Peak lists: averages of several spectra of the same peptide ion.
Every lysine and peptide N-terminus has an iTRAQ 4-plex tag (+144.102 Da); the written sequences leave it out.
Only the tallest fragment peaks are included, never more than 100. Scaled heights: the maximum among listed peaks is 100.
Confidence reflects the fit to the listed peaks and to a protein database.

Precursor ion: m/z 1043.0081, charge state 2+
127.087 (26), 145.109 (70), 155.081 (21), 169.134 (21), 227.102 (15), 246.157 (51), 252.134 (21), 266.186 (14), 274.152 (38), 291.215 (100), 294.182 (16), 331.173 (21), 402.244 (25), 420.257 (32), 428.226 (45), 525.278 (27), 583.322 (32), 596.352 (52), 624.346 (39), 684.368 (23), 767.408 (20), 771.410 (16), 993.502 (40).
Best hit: EGPPVFEQPEM[Oxidation]TYEK 0.99
Modified residues: oxidation on M11
Elemental formula: C88[13C]6H141N19[15N]2O30S
Theoretical neutral mass: 2084.0016 Da
Matched intensity: 95%
Protein match: Ribulose bisphosphate carboxylase/oxygenase activase, chloroplastic (RCA, P10896)
Protein positions: 378-392
Order taken from the database: E7-M11
Peak annotations:
internal GP-CO 127.087
tag ion 145.109
internal GP 155.081
internal PE 227.102
a1 246.157
internal GPP 252.134
b1 274.152
y1 291.215
internal PPV 294.182
b2 331.173
y2-H2O 402.244
y2 420.257
b3 428.226
b4 525.278
y3 583.322
a5 596.352
b5 624.346
y4 684.368
y5-CH4SO 767.408
b6 771.410
y7-CH4SO 993.502

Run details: Sample species: Arabidopsis thaliana. Peptides were fragmented with HCD.